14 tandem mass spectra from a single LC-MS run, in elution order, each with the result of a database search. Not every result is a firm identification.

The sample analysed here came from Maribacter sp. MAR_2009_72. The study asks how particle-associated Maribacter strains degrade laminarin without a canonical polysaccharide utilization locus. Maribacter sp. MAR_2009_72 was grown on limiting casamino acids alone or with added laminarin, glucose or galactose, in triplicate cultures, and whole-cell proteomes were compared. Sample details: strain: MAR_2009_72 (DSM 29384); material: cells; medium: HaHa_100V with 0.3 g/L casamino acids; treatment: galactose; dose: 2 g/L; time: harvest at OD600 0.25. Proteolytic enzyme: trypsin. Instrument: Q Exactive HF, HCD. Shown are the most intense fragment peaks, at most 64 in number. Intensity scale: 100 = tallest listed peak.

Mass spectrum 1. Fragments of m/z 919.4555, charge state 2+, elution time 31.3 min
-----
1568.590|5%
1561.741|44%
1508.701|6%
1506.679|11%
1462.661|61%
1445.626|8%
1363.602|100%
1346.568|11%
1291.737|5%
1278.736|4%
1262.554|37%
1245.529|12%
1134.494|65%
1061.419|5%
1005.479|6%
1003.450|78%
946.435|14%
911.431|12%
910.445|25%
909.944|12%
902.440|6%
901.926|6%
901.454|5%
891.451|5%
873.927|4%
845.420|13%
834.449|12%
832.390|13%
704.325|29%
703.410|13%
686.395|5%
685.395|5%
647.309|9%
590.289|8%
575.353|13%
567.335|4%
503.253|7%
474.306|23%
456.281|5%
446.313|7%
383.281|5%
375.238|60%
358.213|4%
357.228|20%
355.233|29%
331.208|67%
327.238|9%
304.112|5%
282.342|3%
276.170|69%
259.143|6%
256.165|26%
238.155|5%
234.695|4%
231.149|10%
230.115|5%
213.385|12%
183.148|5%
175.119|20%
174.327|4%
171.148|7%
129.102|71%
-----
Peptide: FKVVTQMGNQGGSGDGVR as its M+1 isotope [0.99]
Formula: C76H125N25O26S
Peak annotations: 175.119 is y1 | 230.115 is TQ internal | 259.143 is b2-NH3 | 276.170 is b2 | 327.238 is KVV internal | 331.208 is y3 | 357.228 is b3-H2O | 358.213 is b3-NH3 | 375.238 is b3 | 446.313 is a4 | 474.306 is b4 | 503.253 is y5 | 575.353 is b5 | 590.289 is y6 | 647.309 is y7 | 685.395 is b6-H2O | 686.395 is b6-NH3 | 703.410 is b6 | 704.325 is y8 | 832.390 is y9 | 834.449 is b7 | 845.420 is y17²⁺ | 909.944 is precursor-H2O²⁺ | 910.445 is precursor-NH3²⁺ | 946.435 is y10 | 1003.450 is y11 | 1134.494 is y12 | 1245.529 is y13-NH3 | 1262.554 is y13 | 1346.568 is y14-NH3 | 1363.602 is y14 | 1445.626 is y15-NH3 | 1462.661 is y15 | 1506.679 is b15 | 1561.741 is y16

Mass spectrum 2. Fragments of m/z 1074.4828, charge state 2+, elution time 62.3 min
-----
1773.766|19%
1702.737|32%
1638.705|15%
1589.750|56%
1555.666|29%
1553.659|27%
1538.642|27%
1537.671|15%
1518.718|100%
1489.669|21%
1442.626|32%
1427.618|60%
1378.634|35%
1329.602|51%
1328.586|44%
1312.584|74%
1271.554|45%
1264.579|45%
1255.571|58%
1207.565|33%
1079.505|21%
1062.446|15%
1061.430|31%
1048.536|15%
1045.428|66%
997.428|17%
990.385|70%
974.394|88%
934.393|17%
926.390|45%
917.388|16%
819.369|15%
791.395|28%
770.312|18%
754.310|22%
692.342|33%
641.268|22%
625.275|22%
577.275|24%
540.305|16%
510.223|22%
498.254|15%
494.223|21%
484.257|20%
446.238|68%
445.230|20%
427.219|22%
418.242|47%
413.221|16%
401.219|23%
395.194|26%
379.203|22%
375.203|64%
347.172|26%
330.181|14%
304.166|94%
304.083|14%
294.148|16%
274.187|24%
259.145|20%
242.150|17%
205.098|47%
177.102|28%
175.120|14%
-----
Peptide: GFVAAMQNGPLAGYEMDTM[Oxidation]K as its M+1 isotope [0.85]
Formula: C92H143N23O30S3
Peak annotations: 177.102 is a2 | 205.098 is b2 | 242.150 is VAA internal | 294.148 is y2 | 304.166 is b3 | 375.203 is b4 | 395.194 is y3 | 418.242 is a5 | 446.238 is b5 | 510.223 is y4 | 577.275 is b6 | 641.268 is y5 | 770.312 is y6 | 819.369 is b8 | 926.390 is y8-CH4SO | 990.385 is y8 | 997.428 is y9-CH4SO | 1061.430 is y9 | 1207.565 is y11-CH4SO | 1264.579 is y12-CH4SO | 1271.554 is y11 | 1328.586 is y12 | 1378.634 is y13-CH4SO | 1442.626 is y13 | 1489.669 is b15-NH3 | 1553.659 is y14-NH3

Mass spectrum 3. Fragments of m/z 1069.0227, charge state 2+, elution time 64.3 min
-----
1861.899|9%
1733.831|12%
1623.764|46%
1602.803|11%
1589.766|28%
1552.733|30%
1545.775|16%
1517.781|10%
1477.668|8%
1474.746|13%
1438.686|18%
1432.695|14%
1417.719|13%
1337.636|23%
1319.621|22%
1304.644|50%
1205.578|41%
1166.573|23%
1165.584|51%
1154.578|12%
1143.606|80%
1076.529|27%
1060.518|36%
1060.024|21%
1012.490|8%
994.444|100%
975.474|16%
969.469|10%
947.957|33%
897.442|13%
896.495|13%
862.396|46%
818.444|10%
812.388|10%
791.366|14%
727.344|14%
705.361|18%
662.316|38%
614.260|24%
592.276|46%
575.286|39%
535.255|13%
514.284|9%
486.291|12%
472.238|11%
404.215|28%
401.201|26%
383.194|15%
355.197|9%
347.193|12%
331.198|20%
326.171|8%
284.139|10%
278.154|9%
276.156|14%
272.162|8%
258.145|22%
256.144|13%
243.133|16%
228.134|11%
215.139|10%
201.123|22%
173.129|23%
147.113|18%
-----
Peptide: IETGIANTGDPVEIIGMGAEK with a sodium ion in place of a proton (+21.982 Da); the site is not settled [0.90]
Peak annotations: 147.113 is y1 | 215.139 is a2 | 243.133 is b2 | 258.145 is y2-H2O | 272.162 is TGI internal | 276.156 is y2 | 326.171 is b3-H2O | 347.193 is y3 | 383.194 is b4-H2O | 401.201 is b4 | 404.215 is y4 | 486.291 is a5 | 514.284 is b5 | 535.255 is y5 | 592.276 is y6 | 705.361 is y7 | 812.388 is y16²⁺ | 818.444 is y8 | 897.442 is y18²⁺ | 947.957 is y19²⁺ | 994.444 is b10 | 1012.490 is y20²⁺ | 1060.024 is precursor-H2O²⁺ | 1060.518 is precursor-NH3²⁺ | 1143.606 is y11 | 1319.621 is b13 | 1337.636 is y13 | 1432.695 is b14 | 1438.686 is y14 | 1517.781 is a15 | 1545.775 is b15 | 1552.733 is y15 | 1602.803 is b16 | 1623.764 is y16 | 1733.831 is b17 | 1861.899 is b19

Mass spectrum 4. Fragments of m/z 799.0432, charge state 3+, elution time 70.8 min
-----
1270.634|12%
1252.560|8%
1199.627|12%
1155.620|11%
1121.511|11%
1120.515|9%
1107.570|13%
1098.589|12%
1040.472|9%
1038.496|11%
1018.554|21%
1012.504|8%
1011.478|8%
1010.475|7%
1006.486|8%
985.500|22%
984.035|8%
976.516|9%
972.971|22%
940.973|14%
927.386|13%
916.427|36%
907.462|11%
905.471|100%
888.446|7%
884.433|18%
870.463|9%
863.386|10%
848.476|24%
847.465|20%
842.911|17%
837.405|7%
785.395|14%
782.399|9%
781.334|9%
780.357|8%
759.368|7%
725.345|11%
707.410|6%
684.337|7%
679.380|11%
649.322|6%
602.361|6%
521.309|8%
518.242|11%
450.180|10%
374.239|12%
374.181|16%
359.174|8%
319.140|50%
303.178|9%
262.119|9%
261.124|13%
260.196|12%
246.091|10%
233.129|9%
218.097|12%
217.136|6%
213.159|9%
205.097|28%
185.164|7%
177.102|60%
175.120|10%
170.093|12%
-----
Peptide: GFNMIM[Oxidation]DGELDHLPESAFNLK as its M+1 isotope [0.99]
Formula: C105H160N26O34S2
Peak annotations: 177.102 is a2 | 205.097 is b2 | 218.097 is NM-CO internal | 246.091 is NM internal | 260.196 is y2 | 262.119 is FN internal | 319.140 is b3 | 359.174 is NMI internal | 374.239 is y3 | 450.180 is b4 | 521.309 is y4 | 679.380 is y6 | 785.395 is y14²⁺ | 842.911 is y15²⁺ | 884.433 is y16-CH4SO²⁺ | 888.446 is y8-NH3 | 905.471 is y8 | 916.427 is y16²⁺ | 940.973 is y17-CH4SO²⁺ | 972.971 is y17²⁺ | 1006.486 is y18-CH4SO²⁺ | 1018.554 is y9 | 1038.496 is y18²⁺ | 1155.620 is y10 | 1270.634 is y11

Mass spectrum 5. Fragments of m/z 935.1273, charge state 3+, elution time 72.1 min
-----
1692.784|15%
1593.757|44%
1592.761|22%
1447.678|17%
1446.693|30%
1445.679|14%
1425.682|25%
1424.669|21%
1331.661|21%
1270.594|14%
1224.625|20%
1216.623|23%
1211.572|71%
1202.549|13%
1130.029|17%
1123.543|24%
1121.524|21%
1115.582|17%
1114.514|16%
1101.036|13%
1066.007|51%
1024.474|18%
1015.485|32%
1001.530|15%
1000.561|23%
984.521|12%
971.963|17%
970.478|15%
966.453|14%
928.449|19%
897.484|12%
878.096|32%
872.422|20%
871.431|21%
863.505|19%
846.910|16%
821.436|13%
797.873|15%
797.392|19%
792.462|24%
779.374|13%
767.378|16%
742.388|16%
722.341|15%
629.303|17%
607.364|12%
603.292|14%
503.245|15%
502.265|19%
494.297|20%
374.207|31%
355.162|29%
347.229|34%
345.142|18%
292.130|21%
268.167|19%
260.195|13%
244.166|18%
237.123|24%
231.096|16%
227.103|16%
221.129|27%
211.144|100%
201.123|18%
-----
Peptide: AVPIYQTSSYVFN[Deamidated]DTDHAANLFSLK as its M+1 isotope [0.90]
Formula: C128H188N30O41
Peak annotations: 201.123 is SL internal | 211.144 is PI internal | 260.195 is y2 | 268.167 is b3 | 292.130 is YQ internal | 347.229 is y3 | 374.207 is PIY internal | 494.297 is y4 | 502.265 is PIYQ internal | 792.462 is y7 | 797.392 is y14²⁺ | 846.910 is y15²⁺ | 863.505 is y8 | 878.096 is y23³⁺ | 928.449 is y16²⁺ | 971.963 is y17²⁺ | 1000.561 is y9 | 1015.485 is y18²⁺ | 1066.007 is y19²⁺ | 1115.582 is y10 | 1121.524 is y20-NH3²⁺ | 1130.029 is y20²⁺ | 1202.549 is y21-H2O²⁺ | 1211.572 is y21²⁺ | 1216.623 is y11 | 1331.661 is y12 | 1446.693 is y13 | 1593.757 is y14

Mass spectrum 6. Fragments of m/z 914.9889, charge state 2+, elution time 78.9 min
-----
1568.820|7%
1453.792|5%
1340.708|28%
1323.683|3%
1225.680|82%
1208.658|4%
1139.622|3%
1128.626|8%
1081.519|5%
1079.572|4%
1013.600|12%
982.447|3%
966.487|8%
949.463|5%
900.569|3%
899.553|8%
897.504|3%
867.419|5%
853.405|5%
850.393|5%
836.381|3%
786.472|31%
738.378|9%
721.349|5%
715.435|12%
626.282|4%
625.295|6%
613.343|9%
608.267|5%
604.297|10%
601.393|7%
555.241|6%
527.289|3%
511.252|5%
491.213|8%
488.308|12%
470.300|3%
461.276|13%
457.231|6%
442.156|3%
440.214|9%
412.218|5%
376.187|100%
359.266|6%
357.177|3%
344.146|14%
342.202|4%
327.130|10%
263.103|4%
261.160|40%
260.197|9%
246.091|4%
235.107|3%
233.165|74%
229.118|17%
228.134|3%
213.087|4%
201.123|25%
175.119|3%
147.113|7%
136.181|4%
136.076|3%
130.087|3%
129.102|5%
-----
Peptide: FLDIDPN[Deamidated]NIANIEVLK [0.95]
Formula: C83H133N19O27
Peak annotations: 129.102 is y1-H2O | 130.087 is y1-NH3 | 147.113 is y1 | 201.123 is LD-CO internal | 213.087 is DP internal | 228.134 is NI internal | 229.118 is LD internal | 233.165 is a2 | 260.197 is y2 | 261.160 is b2 | 327.130 is PN[Deamidated]N internal | 342.202 is LDI internal | 344.146 is DID internal | 357.177 is NIE internal | 359.266 is y3 | 376.187 is b3 | 440.214 is PN[Deamidated]NI internal | 442.156 is DPN[Deamidated]N internal | 457.231 is LDID internal | 470.300 is y4-H2O | 488.308 is y4 | 511.252 is PN[Deamidated]NIA internal | 601.393 is y5 | 604.297 is b5 | 613.343 is y11²⁺ | 625.295 is PN[Deamidated]NIAN internal | 715.435 is y6 | 786.472 is y7 | 899.553 is y8 | 1013.600 is y9 | 1128.626 is y10 | 1208.658 is y11-NH3 | 1225.680 is y11 | 1340.708 is y12 | 1453.792 is y13 | 1568.820 is y14

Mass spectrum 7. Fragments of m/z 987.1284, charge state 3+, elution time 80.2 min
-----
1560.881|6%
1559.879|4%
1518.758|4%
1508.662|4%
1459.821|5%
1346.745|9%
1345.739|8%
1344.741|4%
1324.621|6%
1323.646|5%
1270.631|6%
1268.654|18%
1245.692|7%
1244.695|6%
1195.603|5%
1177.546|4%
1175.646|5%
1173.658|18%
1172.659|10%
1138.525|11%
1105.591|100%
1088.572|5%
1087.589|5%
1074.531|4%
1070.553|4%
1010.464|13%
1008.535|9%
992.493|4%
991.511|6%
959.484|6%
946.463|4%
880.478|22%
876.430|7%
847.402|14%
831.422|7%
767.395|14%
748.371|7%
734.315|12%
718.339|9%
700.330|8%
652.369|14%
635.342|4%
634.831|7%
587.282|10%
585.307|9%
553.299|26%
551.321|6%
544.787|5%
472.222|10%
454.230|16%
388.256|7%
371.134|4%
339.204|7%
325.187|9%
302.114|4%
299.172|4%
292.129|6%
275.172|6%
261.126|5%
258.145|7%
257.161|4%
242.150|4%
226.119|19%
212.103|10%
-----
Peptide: FDPNLM[Oxidation]LYQWDSYYPQLDTYLQK as its M+2 isotope [0.99]
Formula: C139H193N29O41S
Peak annotations: 212.103 is PN internal | 226.119 is PQ internal | 242.150 is QL internal | 257.161 is y2-H2O | 258.145 is y2-NH3 | 261.126 is LM[Oxidation] internal | 275.172 is y2 | 292.129 is YQ internal | 302.114 is WD internal | 325.187 is PNL internal | 339.204 is PQL internal | 388.256 is y3 | 454.230 is PQLD internal | 472.222 is PNLM[Oxidation] internal | 544.787 is y9-NH3²⁺ | 551.321 is y4 | 553.299 is y9²⁺ | 585.307 is PNLM[Oxidation]L internal | 587.282 is b5 | 634.831 is y10²⁺ | 635.342 is y5-NH3 | 652.369 is y5 | 718.339 is PQLDTY internal | 734.315 is b6 | 748.371 is PNLM[Oxidation]LY internal | 767.395 is y6 | 847.402 is b7 | 880.478 is y7 | 946.463 is b8-CH4SO | 991.511 is y8-NH3 | 1008.535 is y8 | 1010.464 is b8 | 1074.531 is b9-CH4SO | 1087.589 is y9-H2O | 1088.572 is y9-NH3 | 1105.591 is y9 | 1138.525 is b9 | 1177.546 is y18-NH3²⁺ | 1268.654 is y10 | 1508.662 is b12-H2O | 1518.758 is y12

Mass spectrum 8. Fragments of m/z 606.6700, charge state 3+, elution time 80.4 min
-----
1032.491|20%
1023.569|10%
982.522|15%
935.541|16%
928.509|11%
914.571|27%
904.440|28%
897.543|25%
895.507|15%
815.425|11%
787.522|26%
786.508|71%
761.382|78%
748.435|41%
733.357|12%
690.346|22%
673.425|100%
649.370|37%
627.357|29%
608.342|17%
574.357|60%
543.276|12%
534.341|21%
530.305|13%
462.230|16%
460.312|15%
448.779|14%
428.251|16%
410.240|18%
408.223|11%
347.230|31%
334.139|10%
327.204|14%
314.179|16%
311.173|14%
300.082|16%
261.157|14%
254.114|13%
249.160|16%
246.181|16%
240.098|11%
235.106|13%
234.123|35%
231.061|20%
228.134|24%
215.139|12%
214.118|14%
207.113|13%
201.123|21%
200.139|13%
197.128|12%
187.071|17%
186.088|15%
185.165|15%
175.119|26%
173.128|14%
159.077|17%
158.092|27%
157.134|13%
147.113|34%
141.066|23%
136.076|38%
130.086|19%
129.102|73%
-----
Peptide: ADLKDFAE[Methyl]QLVNLTVK [0.90]
Formula: C82H136N20O26
Peak annotations: 129.102 is y1-H2O | 130.086 is y1-NH3 | 147.113 is y1 | 159.077 is a2 | 173.128 is TV-CO internal | 187.071 is b2 | 197.128 is LT-H2O internal | 200.139 is NL-CO internal | 201.123 is TV internal | 214.118 is VN internal | 215.139 is LT internal | 228.134 is NL internal | 246.181 is y2 | 327.204 is LVN internal | 334.139 is DFA internal | 347.230 is y3 | 410.240 is b4-H2O | 428.251 is b4 | 448.779 is y8-H2O²⁺ | 460.312 is y4 | 543.276 is b5 | 574.357 is y5 | 673.425 is y6 | 690.346 is b6 | 761.382 is b7 | 786.508 is y7 | 897.543 is y8-NH3 | 904.440 is b8 | 914.571 is y8 | 1032.491 is b9

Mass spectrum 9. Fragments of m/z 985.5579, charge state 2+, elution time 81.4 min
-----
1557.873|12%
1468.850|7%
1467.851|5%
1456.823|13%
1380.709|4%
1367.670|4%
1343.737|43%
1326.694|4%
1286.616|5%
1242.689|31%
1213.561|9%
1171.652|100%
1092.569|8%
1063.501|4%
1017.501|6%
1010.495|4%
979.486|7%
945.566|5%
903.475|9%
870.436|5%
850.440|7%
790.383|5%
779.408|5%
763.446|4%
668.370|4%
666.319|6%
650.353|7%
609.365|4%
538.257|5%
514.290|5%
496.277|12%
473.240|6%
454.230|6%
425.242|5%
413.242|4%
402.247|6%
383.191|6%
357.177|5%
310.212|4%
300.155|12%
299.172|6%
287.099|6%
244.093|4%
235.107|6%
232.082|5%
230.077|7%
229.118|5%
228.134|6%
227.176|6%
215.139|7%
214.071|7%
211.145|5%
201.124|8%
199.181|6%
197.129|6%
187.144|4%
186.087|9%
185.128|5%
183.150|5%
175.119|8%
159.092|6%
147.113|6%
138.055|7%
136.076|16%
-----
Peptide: AN[Deamidated]LLTLTAPEMTVLVGGLR [0.75]
Peak annotations: 175.119 is y1 | 187.144 is LT-CO internal | 197.129 is LT-H2O internal | 199.181 is LL-CO internal | 201.124 is TV internal | 215.139 is LT internal | 227.176 is LL internal | 228.134 is GGL internal | 229.118 is N[Deamidated]L internal | 300.155 is b3 | 402.247 is y4 | 413.242 is b4 | 496.277 is b5-H2O | 514.290 is b5 | 609.365 is b6-H2O | 945.566 is y9 | 1171.652 is y11 | 1242.689 is y12 | 1343.737 is y13 | 1456.823 is y14 | 1557.873 is y15

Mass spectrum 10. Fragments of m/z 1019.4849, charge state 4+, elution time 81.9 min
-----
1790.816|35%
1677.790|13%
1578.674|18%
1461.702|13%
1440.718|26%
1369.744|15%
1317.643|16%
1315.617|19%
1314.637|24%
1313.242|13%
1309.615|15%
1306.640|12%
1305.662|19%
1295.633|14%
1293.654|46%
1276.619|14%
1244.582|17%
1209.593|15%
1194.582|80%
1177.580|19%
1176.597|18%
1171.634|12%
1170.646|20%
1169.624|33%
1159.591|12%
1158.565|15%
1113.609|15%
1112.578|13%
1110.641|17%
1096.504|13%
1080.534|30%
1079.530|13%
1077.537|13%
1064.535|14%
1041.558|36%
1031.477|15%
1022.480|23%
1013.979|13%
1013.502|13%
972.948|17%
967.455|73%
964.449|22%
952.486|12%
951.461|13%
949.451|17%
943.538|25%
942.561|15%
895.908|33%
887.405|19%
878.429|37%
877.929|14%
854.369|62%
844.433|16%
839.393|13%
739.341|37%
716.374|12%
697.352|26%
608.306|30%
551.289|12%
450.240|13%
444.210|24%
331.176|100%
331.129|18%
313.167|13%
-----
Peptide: VLGTNYDGSNHGVFTNNPGVLTN[Deamidated]DFFVNLLDM[Oxidation]GTTWK [0.40]; VLGTNYDGSNHGVFTNNPGVLTNDFFVNLLDMGTTW[Oxidation]K as its M+1 isotope [0.35]; VLGTNYDGSNHGVFTNNPGVLTNDFFVNLLDM[Oxidation]GTTWK as its M+1 isotope [0.15]
Peak annotations under the best match: 739.341 is y6 | 854.369 is y7 | 887.405 is b17-NH3²⁺ | 895.908 is b17²⁺ | 949.451 is y8-H2O | 964.449 is b19-NH3²⁺ | 967.455 is y8 | 972.948 is b19²⁺ | 1013.979 is b20-NH3²⁺ | 1022.480 is b20²⁺ | 1080.534 is y9 | 1194.582 is y10 | 1244.582 is b24²⁺ | 1276.619 is y11-NH3 | 1293.654 is y11 | 1309.615 is b25-NH3²⁺ | 1440.718 is y12 | 1790.816 is b17

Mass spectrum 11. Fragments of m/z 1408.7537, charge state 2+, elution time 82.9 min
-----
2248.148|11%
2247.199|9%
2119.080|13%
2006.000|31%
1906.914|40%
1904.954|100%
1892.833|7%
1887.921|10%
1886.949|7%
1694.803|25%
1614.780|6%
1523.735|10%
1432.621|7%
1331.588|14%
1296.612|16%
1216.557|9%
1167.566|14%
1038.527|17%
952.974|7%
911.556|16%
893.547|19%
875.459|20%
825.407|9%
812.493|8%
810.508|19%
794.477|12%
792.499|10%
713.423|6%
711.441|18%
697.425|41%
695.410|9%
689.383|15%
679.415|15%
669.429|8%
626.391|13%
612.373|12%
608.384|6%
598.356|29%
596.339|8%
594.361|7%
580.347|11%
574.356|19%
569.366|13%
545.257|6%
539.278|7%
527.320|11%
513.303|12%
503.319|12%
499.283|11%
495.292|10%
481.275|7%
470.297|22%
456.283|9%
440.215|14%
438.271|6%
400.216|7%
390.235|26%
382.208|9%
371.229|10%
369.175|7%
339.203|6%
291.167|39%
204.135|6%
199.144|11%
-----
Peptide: VVVTGLGALTPIGNNIEEYWDALVSGK as its M+1 isotope [0.99]
Formula: C128H203N31O40
Peak annotations: 199.144 is b2 | 204.135 is y2 | 291.167 is y3 | 371.229 is VTGL internal | 382.208 is PIGN internal | 390.235 is y4 | 438.271 is b5-H2O | 456.283 is b5 | 503.319 is y5 | 569.366 is b6 | 574.356 is y6 | 626.391 is b7 | 669.429 is a8 | 679.415 is b8-H2O | 689.383 is y7 | 697.425 is b8 | 792.499 is b9-H2O | 810.508 is b9 | 875.459 is y8 | 893.547 is b10-H2O | 911.556 is b10 | 952.974 is y17²⁺ | 1038.527 is y9 | 1167.566 is y10 | 1296.612 is y11 | 1523.735 is y13 | 1694.803 is y15 | 1887.921 is y17-NH3 | 1904.954 is y17 | 2006.000 is y18 | 2119.080 is y19

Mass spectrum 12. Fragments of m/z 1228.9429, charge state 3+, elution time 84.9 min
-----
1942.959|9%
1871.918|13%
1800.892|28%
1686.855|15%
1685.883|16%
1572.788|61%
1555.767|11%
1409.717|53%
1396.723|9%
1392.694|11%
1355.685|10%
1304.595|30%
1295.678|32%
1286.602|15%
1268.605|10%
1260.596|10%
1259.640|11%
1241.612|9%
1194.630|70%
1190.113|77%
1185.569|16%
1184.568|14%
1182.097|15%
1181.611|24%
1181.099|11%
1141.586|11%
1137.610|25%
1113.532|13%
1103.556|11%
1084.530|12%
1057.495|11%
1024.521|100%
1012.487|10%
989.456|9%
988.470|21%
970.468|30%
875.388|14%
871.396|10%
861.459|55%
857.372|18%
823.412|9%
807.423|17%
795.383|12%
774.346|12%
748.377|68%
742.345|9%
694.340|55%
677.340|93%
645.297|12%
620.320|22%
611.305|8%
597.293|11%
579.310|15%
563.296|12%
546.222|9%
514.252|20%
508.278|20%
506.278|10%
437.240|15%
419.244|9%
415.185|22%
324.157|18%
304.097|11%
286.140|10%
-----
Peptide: VEDAVMETLSQTPPELAADIYNTGIYLAGGGSMLR as its M+2 isotope [0.99]
Formula: C160H256N40O55S2
Peak annotations: 286.140 is DAV internal | 324.157 is PPE internal | 415.185 is b4 | 419.244 is y3 | 437.240 is PPEL internal | 506.278 is y4 | 508.278 is PPELA internal | 514.252 is b5 | 563.296 is y5 | 579.310 is PPELAA internal | 620.320 is y6 | 645.297 is b6 | 677.340 is y7 | 748.377 is y8 | 774.346 is b7 | 857.372 is b8-H2O | 861.459 is y9 | 875.388 is b8 | 970.468 is b9-H2O | 988.470 is b9 | 1024.521 is y10 | 1057.495 is b10-H2O | 1084.530 is y21-NH3²⁺ | 1137.610 is y11 | 1141.586 is y22²⁺ | 1181.099 is y23-H2O²⁺ | 1181.611 is y23-NH3²⁺ | 1185.569 is b11-H2O | 1190.113 is y23²⁺ | 1194.630 is y12 | 1286.602 is b12-H2O | 1295.678 is y13 | 1304.595 is b12 | 1392.694 is y14-NH3 | 1409.717 is y14 | 1555.767 is y15-NH3 | 1572.788 is y15 | 1685.883 is y16 | 1800.892 is y17 | 1871.918 is y18 | 1942.959 is y19

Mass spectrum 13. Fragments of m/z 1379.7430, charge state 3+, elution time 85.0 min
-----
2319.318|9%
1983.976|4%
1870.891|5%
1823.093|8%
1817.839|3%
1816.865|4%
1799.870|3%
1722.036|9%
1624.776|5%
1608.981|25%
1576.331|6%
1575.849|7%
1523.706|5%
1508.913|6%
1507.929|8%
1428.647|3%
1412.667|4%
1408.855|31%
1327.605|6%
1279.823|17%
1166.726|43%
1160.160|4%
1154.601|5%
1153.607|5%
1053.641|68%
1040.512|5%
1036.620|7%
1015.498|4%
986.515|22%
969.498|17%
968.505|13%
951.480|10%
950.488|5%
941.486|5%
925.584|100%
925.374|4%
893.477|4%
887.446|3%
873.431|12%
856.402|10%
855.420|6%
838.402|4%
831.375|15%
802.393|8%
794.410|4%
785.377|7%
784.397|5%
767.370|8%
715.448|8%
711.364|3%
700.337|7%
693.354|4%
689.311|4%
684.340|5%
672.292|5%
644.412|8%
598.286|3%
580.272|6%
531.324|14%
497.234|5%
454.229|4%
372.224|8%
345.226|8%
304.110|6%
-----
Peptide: TTDVTGNIALPAGVEMVM[Oxidation]PGDNLTITVELIQPIALSVGLR as its M+2 isotope [0.50]; TTDVTGNIALPAGVEM[Oxidation]VMPGDNLTITVELIQPIALSVGLR as its M+2 isotope [0.35]
Peak annotations under the best match: 345.226 is y3 | 454.229 is PAGVE internal | 497.234 is PGDNL internal | 531.324 is y5 | 598.286 is PGDNLT internal | 644.412 is y6 | 672.292 is b7-NH3 | 689.311 is b7 | 715.448 is y7 | 784.397 is b8-H2O | 785.377 is b8-NH3 | 802.393 is b8 | 855.420 is b9-H2O | 856.402 is b9-NH3 | 873.431 is b9 | 925.584 is y9 | 968.505 is b10-H2O | 969.498 is b10-NH3 | 986.515 is b10 | 1036.620 is y10-NH3 | 1053.641 is y10 | 1154.601 is b12 | 1160.160 is y22²⁺ | 1166.726 is y11 | 1279.823 is y12 | 1408.855 is y13 | 1507.929 is y14 | 1608.981 is y15 | 1722.036 is y16 | 1799.870 is b18-NH3 | 1816.865 is b18 | 1823.093 is y17 | 2319.318 is y22

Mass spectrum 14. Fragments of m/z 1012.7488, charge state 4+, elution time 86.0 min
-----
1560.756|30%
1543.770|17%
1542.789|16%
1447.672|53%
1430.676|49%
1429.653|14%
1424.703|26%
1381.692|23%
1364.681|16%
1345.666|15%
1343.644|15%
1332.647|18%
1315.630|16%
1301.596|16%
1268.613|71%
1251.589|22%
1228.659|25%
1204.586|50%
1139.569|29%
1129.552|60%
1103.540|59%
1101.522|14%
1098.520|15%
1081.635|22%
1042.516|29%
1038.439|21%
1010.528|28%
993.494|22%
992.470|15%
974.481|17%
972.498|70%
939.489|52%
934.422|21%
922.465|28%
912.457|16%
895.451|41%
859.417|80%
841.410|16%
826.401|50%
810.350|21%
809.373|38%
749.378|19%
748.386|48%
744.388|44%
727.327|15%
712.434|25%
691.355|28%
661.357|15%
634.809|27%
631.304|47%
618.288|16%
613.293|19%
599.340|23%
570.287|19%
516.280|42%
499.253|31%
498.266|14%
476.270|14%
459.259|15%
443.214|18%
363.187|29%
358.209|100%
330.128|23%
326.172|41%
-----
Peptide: AVDNVNNVIAEEILGMSVFDQNLLDQTMIDLDGTPNK as its M+2 isotope [0.75]; AVDNVNNVIAEEILGMSVFDQN[Deamidated]LLDQTMIDLDGTPNK as its M+1 isotope [0.15]
Peak annotations under the best match: 330.128 is AEE internal | 358.209 is y3 | 443.214 is IAEE internal | 459.259 is y4 | 498.266 is y5-H2O | 499.253 is b5 | 516.280 is y5 | 613.293 is b6 | 631.304 is y6 | 744.388 is y7 | 809.373 is b8-NH3 | 826.401 is b8 | 841.410 is y8-H2O | 859.417 is y8 | 922.465 is b9-NH3 | 939.489 is b9 | 972.498 is y9 | 993.494 is b10-NH3 | 1010.528 is b10 | 1103.540 is y10 | 1139.569 is b11 | 1204.586 is y11 | 1251.589 is b12-NH3 | 1268.613 is b12 | 1315.630 is y12-NH3 | 1332.647 is y12 | 1364.681 is b13-NH3 | 1381.692 is b13 | 1429.653 is y13-H2O | 1447.672 is y13 | 1560.756 is y14